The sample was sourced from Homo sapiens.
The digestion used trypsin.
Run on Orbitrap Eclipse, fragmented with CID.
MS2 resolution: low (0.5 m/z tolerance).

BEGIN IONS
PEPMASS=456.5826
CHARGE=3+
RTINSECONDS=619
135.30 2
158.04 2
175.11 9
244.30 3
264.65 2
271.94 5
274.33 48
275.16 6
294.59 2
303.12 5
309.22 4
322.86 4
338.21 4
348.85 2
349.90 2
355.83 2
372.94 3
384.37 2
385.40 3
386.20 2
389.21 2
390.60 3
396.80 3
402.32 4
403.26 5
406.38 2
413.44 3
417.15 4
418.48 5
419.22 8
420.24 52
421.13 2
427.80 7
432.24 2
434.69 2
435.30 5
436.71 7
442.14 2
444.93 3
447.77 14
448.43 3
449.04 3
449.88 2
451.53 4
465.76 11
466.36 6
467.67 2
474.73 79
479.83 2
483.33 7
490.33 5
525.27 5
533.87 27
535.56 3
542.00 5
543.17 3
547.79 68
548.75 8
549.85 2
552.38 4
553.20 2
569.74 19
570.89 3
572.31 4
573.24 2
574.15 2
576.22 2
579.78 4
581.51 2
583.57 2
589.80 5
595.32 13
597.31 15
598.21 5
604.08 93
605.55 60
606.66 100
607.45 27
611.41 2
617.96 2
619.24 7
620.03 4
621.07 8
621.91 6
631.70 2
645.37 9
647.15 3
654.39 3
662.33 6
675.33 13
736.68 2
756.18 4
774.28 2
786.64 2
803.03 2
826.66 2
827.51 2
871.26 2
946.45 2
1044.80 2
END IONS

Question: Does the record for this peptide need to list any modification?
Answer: Yes. To be listed: a TMTpro tag on the N-terminus.

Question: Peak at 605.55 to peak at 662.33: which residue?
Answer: The two peaks differ by 56.78; this matches glycine (G), residue mass 57.02.

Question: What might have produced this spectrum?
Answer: {"[+304.2071]-DQGGFREVR": "very high"}

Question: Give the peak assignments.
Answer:
mz,ion
474.73,y8++
547.79,b7++
605.55,b3
420.24,b1
274.33,y2
597.31,b8++
465.76,y8-H2O++
645.37,b4-NH3
175.11,y1
662.33,b4
403.26,y3
421.13,b1 iso1

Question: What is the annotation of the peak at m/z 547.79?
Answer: The annotation at m/z 547.79 is b7++, which stands for the first 7 residues (DQGGFRE), charge 2+.

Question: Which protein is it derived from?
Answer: Far upstream element-binding protein 1 (FUBP1, Q96AE4), residues 257 to 265.